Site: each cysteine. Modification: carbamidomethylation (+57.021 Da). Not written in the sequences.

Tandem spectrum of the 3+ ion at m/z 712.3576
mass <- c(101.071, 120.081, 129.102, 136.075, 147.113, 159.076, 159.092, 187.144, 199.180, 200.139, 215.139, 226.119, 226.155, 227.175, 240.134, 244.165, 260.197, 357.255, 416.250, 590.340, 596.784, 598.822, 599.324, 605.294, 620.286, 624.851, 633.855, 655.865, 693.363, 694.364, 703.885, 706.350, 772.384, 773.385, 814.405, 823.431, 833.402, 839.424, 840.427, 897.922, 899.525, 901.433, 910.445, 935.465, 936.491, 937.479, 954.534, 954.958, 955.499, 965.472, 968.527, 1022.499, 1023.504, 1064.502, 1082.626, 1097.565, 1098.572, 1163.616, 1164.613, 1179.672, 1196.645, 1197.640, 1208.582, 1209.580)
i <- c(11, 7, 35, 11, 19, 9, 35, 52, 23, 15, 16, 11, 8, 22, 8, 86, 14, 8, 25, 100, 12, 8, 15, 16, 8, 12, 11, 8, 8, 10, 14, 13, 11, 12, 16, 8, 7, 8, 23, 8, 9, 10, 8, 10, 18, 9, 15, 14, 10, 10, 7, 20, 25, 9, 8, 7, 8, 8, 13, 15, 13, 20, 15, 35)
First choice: QVIECLAEKYSPEQVEGR
Estimated probability: 0.90
Precursor mass error: +6.8 ppm
Intensity explained: 9%
Cleavages seen: 5 of 17
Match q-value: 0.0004
Protein: Pyridoxamine 5'-phosphate oxidase family protein (DWX27_07505, A0AAQ0LR03)
Location: 111-128
Observed mass: 2134.051 Da
Order taken from the database: Q1-I3, C5-A7, E8-K9, S11-R18
Matched peaks:
  901.433 y8
  1064.502 y9
  833.402 y14^2
  897.922 y15^2
  814.405 b7
  101.071 a1
  200.139 a2
  706.350 p-H2O^3
  136.075 imm(Y)

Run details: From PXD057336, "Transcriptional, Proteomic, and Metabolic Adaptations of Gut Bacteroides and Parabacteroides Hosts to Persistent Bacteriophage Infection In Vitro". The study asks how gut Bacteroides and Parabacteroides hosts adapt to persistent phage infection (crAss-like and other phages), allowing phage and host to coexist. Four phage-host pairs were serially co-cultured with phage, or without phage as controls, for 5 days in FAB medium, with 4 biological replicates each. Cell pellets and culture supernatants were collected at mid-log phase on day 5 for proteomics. Proteins were cut into peptides with trypsin. These are HCD spectra acquired on Orbitrap Exploris 480.